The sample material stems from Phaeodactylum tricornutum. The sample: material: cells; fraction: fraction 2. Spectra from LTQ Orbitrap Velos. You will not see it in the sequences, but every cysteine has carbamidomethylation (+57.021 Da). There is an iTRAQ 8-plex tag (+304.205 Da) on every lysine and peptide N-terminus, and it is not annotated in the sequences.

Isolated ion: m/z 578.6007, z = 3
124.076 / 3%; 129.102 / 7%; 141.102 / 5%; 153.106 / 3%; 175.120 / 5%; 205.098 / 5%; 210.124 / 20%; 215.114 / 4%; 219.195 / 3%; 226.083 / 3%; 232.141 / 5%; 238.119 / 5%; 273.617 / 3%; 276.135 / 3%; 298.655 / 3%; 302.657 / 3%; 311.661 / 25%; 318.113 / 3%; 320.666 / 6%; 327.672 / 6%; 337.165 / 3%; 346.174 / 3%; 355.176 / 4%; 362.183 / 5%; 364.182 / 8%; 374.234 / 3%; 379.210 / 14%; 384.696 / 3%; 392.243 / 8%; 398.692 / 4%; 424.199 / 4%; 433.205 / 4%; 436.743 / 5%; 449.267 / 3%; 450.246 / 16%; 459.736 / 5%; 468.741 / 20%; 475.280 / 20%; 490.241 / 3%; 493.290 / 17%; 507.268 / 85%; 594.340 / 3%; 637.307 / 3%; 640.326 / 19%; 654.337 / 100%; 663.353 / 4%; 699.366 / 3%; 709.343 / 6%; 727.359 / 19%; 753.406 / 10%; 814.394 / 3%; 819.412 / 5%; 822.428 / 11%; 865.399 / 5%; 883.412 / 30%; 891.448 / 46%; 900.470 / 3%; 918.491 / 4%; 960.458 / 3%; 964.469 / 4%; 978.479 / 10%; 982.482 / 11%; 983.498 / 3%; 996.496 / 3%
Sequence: STM(+15.99)SSS(+79.97)VFGAFGR [0.95] or STM(+15.99)SS(+79.97)SVFGAFGR [0.05]
The site of the modification is ambiguous.
Precursor mass error: +0.2 ppm
Backbone bonds with an ion: 12 of 12
Observed mass: 1732.780 Da
Fragment ions for the first candidate: 175.120 -> y_1+, 205.098 -> FG internal, 215.114 -> y_2-NH3+, 232.141 -> y_2+, 276.135 -> FGA internal, 327.672 -> y_6++, 362.183 -> y_3-NH3+, 379.210 -> y_3+, 392.243 -> b_1+, 450.246 -> y_4+, 475.280 -> b_2-H2O+, 490.241 -> y_5-NH3+, 493.290 -> b_2+, 507.268 -> y_5+, 637.307 -> y_6-NH3+, 640.326 -> b_3+, 654.337 -> y_6+, 663.353 -> b_4-CH4SO+, 699.366 -> a_4+, 709.343 -> b_4-H2O+, 727.359 -> b_4+, 753.406 -> y_7+, 814.394 -> b_5+, 822.428 -> y_8-H3PO4+, 883.412 -> b_6-H3PO4+, 982.482 -> b_7-H3PO4+, 983.498 -> b_7-H3PO4+ M+1, 996.496 -> y_10-H3PO4+